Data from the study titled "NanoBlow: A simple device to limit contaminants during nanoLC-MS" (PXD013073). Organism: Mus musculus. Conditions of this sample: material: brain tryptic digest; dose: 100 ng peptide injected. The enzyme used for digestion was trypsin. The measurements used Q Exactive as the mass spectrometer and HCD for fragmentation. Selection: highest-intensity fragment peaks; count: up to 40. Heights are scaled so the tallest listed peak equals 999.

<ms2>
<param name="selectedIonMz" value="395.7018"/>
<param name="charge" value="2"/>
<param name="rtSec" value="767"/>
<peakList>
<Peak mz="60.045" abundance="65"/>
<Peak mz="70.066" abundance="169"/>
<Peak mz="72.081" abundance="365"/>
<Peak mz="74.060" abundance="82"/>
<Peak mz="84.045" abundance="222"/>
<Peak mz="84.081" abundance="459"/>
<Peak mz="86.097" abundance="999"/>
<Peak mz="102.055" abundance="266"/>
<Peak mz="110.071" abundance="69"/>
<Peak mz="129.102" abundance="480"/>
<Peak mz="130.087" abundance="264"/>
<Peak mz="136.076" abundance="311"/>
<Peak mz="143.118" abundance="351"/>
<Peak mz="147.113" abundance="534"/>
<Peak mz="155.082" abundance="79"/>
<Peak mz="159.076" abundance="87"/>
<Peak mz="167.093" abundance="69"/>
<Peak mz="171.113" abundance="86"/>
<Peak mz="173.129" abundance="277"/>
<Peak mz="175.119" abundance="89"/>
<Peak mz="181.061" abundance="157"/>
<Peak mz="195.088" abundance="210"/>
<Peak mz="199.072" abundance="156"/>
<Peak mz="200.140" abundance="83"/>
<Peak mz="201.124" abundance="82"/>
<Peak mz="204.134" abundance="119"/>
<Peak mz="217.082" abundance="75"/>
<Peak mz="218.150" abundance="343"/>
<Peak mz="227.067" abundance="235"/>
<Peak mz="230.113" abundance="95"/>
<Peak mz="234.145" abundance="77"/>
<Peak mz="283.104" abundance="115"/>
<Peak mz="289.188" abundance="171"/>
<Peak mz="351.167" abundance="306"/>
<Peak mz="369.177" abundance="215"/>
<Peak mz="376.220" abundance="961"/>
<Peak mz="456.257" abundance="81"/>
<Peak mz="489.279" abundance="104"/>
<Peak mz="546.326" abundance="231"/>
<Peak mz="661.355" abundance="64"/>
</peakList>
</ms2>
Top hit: EDGISAAK
How sure: 99%
Other possibilities: none
Modified residues: none
Elemental formula: C32H55N9O14
Monoisotopic mass: 789.3868 Da
Precursor error: +2.8 ppm
Cleavages seen: 6 of 7
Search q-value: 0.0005
From protein: Guanine nucleotide-binding protein G(o) subunit alpha (Gnao1, P18872)
Taxon: Mus musculus
Stretches of unproven order: G3-I4
Assignments: [(86.097, "imm. L/I"), (376.220, "y4"), (147.113, "y1"), (129.102, "y1-H2O"), (84.081, "imm. K-NH3"), (143.118, "internal GI-CO"), (218.150, "y2"), (102.055, "a1"), (130.087, "y1-NH3"), (227.067, "b2-H2O"), (546.326, "y6"), (84.045, "imm. E-H2O"), (289.188, "y3"), (230.113, "internal SAA"), (159.076, "internal SA"), (171.113, "internal GI"), (200.140, "y2-H2O"), (201.124, "y2-NH3"), (217.082, "a2"), (60.045, "imm. S"), (661.355, "y7")]